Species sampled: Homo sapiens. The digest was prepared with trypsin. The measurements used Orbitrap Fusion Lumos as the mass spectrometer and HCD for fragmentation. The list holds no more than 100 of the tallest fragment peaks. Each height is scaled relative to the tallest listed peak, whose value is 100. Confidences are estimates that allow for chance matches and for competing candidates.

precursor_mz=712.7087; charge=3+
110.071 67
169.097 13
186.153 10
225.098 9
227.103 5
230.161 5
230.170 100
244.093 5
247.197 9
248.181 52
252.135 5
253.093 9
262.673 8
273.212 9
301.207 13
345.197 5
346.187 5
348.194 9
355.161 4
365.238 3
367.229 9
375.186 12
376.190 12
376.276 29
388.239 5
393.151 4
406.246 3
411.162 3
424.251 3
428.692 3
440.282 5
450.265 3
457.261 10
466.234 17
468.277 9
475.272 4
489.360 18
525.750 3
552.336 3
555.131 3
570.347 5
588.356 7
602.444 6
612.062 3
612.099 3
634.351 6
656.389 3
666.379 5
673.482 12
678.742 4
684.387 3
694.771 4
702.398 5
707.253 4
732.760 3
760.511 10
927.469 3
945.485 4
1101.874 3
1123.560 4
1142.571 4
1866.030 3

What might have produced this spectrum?
[TMT6plex]-ASSLNENVDHS[Phospho]ALLK[TMT6plex]
Confidence in the match: 0.99

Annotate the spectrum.
376.28 y1, 489.36 y2, 602.44 y3, 673.48 y4, 301.21 b1, 388.24 b2, 475.27 b3, 588.36 b4, 702.40 b5, 945.49 b7, 440.28 y6-H3PO4++, 457.26 b3-H2O, 570.35 b4-H2O, 684.39 b5-H2O, 927.47 b7-H2O, 273.21 a1, 110.07 H immonium, 230.17 whole tag

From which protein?
Neurabin-2 (PPP1R9B, Q96SB3), residues 98 to 112.

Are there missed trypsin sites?
No, none.

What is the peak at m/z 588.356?
The ion observed at m/z 588.356 is b4. It represents the first 4 residues (ASSL), charge 1+.